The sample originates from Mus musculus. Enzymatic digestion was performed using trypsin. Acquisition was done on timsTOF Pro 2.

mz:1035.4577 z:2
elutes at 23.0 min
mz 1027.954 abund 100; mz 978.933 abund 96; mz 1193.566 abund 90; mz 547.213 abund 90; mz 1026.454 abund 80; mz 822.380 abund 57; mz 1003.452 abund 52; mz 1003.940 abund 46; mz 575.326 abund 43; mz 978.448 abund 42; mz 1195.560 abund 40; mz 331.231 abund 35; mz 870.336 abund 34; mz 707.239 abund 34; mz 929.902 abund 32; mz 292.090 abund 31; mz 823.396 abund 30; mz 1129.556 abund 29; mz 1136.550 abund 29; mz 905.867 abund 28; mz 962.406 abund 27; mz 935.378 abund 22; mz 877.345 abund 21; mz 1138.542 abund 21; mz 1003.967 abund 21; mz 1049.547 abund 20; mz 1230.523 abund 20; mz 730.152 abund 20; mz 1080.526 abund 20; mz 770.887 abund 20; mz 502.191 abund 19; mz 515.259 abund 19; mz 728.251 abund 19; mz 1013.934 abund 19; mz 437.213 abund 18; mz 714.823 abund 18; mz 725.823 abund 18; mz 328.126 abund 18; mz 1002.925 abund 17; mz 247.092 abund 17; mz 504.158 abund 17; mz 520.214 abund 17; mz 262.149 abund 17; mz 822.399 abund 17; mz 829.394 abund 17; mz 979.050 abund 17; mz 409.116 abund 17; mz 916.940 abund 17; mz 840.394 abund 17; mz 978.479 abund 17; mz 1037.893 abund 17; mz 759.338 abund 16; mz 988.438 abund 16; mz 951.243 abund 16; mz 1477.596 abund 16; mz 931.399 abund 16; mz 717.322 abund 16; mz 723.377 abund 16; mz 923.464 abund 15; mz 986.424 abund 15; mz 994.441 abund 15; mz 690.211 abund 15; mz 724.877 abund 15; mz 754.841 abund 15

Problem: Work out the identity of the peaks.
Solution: 331.231 -> y3+; 575.326 -> y5+; 822.380 -> y7+; 978.479 -> y9+; 1136.550 -> y11+; 1193.566 -> y12+; 929.902 -> y18++; 978.448 -> y19++; 547.213 -> b5+; 707.239 -> b6+; 877.345 -> b8+; 1129.556 -> y12-CH4SO+; 690.211 -> b6-NH3+; 1230.523 -> b13-H2O+; 1477.596 -> b15-H2O+; 1003.452 -> prec-CH4SO++; 1026.454 -> prec-H2O++

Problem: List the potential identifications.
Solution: NPDGYC[Carbamidomethyl]GLGGTGVSC[Carbamidomethyl]PM[Oxidation]AIK
Confidence: near certain

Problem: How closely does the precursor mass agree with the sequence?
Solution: Error -0.4 ppm vs. calculated m/z 1035.4581.

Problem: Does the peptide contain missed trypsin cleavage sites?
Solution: Missed sites: 0.

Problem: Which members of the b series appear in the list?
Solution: b5, b6 and b8.